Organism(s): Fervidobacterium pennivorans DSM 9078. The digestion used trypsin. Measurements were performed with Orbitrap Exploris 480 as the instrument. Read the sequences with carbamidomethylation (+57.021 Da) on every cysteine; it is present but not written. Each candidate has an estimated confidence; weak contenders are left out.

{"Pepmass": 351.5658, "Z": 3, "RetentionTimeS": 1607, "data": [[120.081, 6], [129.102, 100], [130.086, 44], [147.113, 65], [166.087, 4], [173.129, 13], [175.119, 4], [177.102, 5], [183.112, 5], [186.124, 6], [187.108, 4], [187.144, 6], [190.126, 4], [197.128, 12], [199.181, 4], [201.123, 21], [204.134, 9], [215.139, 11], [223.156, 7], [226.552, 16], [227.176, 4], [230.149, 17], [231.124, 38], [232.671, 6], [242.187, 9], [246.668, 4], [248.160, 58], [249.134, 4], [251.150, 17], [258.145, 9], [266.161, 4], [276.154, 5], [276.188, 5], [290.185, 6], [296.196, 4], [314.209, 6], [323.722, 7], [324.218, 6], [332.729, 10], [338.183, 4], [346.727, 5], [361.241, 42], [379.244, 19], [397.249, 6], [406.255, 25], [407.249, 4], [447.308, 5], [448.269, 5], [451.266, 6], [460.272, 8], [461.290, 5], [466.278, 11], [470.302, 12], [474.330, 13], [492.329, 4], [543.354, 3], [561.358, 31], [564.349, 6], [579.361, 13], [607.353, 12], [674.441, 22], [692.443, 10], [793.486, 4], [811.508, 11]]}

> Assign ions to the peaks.
129.102 y1-18, 130.086 y1-17, 147.113 y1, 173.129 internal LS-28, 183.112 internal LS-18, 187.144 internal LT-28, 190.126 b3^2, 197.128 internal LT-18, 199.181 internal LL-28, 201.123 internal LS, 215.139 internal LT, 223.156 internal HL-28, 227.176 internal LL, 230.149 y2-18, 242.187 b2, 246.668 b4^2, 248.160 y2, 251.150 internal HL, 266.161 internal KH, 290.185 b5^2, 296.196 internal LSL-18, 314.209 internal LSL, 338.183 internal HLS, 346.727 b6^2, 361.241 y3, 379.244 b3, 397.249 y7-18^2, 406.255 y7^2, 451.266 internal HLSL, 466.278 internal KHLS, 470.302 y8^2, 474.330 y4, 492.329 b4, 543.354 y5-18, 561.358 y5, 579.361 b5, 674.441 y6, 692.443 b6, 793.486 y7-18, 811.508 y7

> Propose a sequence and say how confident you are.
  LKHLSLLTK (confidence 0.99)